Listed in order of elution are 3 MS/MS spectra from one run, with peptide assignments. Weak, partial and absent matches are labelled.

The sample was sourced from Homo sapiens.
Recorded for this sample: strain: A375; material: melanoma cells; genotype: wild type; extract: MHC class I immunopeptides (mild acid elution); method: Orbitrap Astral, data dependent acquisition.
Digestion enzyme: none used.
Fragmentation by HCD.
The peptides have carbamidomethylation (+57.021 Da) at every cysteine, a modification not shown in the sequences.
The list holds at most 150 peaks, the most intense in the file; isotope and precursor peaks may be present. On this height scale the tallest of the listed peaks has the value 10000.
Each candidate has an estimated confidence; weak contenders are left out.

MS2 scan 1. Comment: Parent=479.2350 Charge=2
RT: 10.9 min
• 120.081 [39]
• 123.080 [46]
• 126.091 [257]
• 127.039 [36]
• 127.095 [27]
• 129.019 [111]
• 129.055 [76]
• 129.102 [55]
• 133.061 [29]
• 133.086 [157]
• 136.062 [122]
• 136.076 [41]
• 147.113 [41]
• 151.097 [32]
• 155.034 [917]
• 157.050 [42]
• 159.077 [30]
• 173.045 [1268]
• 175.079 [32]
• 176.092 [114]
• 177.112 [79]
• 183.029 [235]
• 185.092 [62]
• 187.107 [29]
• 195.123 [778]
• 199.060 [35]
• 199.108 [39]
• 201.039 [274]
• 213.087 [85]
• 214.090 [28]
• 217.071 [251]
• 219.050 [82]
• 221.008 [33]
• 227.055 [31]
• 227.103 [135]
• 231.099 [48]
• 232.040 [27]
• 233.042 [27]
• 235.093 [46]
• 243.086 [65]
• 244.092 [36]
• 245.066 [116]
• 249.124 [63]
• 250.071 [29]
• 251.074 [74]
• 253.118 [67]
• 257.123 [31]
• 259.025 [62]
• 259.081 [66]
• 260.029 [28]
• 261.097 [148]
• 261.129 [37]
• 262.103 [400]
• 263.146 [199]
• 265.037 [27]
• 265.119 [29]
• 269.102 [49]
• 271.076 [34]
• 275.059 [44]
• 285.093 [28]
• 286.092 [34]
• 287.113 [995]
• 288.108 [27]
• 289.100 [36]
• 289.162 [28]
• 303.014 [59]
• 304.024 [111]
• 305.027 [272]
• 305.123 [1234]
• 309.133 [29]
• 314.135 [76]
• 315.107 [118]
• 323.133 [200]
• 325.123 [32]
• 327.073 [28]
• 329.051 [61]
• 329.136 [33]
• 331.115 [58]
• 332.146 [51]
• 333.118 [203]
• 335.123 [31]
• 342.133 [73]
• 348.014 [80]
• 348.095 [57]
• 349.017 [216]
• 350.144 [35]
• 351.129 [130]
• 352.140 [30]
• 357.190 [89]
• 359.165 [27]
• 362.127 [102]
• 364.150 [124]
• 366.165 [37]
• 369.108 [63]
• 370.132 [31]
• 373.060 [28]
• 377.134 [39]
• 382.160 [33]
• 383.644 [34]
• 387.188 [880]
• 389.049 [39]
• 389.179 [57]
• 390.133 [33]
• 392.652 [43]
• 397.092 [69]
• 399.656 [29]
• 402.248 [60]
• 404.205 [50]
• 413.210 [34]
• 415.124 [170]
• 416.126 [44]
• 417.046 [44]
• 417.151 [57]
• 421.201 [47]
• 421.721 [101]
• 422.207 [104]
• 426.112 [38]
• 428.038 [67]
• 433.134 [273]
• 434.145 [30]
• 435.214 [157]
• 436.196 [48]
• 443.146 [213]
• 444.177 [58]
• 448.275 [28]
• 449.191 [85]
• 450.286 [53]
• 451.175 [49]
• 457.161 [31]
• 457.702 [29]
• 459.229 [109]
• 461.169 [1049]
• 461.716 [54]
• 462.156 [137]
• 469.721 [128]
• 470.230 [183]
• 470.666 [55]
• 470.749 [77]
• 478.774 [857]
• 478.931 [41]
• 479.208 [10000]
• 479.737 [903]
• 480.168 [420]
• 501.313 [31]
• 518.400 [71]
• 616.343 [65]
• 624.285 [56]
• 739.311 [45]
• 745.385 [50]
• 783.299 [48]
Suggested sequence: DPEDVIRN (confidence 80%)
Assigned peaks: prec-H2O++ = 470.230; y7++ = 421.721; b2 = 213.087; a3 = 314.135; b3 = 342.133; y5 = 616.343; a2 = 185.092; y3 = 402.248; y6 = 745.385; b7-H2O++ = 404.205; b7++ = 413.210; b4 = 457.161; y4 = 501.313; y1 = 133.061; b2 M+1 = 214.090; y2 = 289.162

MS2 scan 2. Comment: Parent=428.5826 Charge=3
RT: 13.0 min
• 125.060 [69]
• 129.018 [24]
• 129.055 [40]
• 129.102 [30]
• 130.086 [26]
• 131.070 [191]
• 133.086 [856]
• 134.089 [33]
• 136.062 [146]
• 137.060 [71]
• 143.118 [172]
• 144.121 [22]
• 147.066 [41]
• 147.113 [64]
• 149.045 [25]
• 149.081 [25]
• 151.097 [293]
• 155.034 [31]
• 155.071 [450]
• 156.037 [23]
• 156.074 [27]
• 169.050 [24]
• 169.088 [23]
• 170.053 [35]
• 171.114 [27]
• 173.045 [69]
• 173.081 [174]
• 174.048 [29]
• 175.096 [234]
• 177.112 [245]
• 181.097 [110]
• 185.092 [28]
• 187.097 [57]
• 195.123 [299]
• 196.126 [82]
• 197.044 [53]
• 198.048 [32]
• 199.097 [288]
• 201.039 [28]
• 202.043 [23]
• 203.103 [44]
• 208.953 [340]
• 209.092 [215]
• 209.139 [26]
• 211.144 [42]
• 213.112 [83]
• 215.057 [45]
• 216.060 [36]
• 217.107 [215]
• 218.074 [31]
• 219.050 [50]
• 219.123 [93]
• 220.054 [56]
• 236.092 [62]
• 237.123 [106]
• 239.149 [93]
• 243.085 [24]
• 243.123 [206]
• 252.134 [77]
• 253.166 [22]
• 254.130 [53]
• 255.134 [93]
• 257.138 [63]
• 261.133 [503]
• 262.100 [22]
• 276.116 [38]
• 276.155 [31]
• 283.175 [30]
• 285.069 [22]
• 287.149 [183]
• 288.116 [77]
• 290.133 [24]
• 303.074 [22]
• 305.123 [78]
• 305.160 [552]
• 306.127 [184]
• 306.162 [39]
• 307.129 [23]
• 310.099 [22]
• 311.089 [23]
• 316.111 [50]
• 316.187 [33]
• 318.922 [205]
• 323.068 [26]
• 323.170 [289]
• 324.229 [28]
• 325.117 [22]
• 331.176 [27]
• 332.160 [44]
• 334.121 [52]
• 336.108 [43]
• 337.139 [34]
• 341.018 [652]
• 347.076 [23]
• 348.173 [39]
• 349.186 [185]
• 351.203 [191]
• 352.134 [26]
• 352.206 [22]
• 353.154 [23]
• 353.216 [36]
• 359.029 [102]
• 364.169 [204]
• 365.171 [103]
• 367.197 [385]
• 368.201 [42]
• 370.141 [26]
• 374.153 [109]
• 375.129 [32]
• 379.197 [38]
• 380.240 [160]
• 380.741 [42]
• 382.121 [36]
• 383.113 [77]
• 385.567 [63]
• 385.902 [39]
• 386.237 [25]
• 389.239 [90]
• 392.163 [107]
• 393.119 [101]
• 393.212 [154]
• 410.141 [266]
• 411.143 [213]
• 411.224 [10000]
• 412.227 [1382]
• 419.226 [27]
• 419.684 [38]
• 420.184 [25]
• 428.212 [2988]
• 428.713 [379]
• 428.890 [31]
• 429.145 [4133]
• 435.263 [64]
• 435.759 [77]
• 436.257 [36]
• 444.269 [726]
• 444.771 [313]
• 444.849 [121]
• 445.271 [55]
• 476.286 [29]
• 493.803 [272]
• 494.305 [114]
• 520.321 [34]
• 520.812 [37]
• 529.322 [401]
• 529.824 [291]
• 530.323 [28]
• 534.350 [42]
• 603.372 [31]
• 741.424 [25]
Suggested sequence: EPAVQRTLLEK (confidence 90%)
Assigned peaks: y7++ = 444.269; y9++ = 529.322; y7++ M+1 = 444.771; y3++ = 195.123; y9++ M+1 = 529.824; y8++ = 493.803; b2-H2O = 209.092; y6++ = 380.240; y8++ M+1 = 494.305; y3 = 389.239; y7-NH3++ = 435.759; y1 = 147.113; y7-H2O++ = 435.263; y10+++ = 385.567; y7++ M+2 = 445.271; y6++ M+1 = 380.741; y10+++ M+1 = 385.902; b4-H2O = 379.197; y9-NH3++ = 520.812; y9+++ = 353.216; y7-NH3++ M+1 = 436.257; y9-H2O++ = 520.321; y5 = 603.372; y2 = 276.155; y1-H2O = 129.102; y9++ M+2 = 530.323; y1-NH3 = 130.086; y10+++ M+2 = 386.237

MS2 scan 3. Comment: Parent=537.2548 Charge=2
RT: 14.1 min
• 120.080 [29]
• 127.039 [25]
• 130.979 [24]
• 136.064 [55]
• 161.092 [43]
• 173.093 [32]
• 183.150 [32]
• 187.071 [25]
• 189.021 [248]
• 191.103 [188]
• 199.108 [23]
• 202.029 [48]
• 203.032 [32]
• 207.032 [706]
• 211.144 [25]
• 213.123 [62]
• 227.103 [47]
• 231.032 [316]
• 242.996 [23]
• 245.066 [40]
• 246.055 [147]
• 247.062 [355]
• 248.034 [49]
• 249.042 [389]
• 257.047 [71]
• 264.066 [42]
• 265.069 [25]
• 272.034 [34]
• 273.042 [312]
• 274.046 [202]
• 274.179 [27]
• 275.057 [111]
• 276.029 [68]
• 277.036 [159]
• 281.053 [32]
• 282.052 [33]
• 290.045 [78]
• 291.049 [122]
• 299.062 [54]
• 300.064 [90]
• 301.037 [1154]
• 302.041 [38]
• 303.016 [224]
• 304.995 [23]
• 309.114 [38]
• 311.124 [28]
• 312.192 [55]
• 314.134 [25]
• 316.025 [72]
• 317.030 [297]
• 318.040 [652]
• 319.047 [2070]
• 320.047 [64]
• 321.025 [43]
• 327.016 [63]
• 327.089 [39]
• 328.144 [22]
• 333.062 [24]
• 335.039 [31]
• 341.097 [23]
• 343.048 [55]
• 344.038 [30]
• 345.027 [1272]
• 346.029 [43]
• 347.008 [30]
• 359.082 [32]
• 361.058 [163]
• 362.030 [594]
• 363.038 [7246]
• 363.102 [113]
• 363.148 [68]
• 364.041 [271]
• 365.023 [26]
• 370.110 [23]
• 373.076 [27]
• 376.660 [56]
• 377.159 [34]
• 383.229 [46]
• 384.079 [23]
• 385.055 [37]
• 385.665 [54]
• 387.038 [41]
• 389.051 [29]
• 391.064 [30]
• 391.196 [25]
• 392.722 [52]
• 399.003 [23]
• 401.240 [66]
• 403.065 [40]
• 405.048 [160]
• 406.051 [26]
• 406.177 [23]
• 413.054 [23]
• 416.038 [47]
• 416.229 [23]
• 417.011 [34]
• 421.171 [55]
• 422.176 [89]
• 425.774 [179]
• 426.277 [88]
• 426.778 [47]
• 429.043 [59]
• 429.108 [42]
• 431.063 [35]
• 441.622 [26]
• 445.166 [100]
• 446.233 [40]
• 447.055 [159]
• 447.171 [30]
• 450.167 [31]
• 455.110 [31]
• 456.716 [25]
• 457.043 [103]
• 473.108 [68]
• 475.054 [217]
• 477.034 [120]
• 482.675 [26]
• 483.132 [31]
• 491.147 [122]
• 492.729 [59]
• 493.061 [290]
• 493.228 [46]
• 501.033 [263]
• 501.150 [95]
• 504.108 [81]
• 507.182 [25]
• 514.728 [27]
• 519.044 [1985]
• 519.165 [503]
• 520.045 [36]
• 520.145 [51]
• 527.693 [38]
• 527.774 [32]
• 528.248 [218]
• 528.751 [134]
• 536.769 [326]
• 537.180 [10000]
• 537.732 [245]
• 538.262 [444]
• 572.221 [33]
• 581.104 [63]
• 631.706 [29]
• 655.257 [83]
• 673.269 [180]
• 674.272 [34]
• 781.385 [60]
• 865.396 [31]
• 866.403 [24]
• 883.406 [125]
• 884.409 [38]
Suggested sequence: PESEETPLTA (confidence 60%)
Assigned peaks: prec-H2O++ = 528.248; y2 = 191.103; b6 = 673.269; prec-H2O++ M+1 = 528.751; b8 = 883.406; b6-H2O = 655.257; y4 = 401.240; b2 = 227.103; y4-H2O = 383.229; b8 M+1 = 884.409; b6 M+1 = 674.272; b5 = 572.221; y2-H2O = 173.093; b8-H2O = 865.396; b3 = 314.134; b8-H2O M+1 = 866.403; a2 = 199.108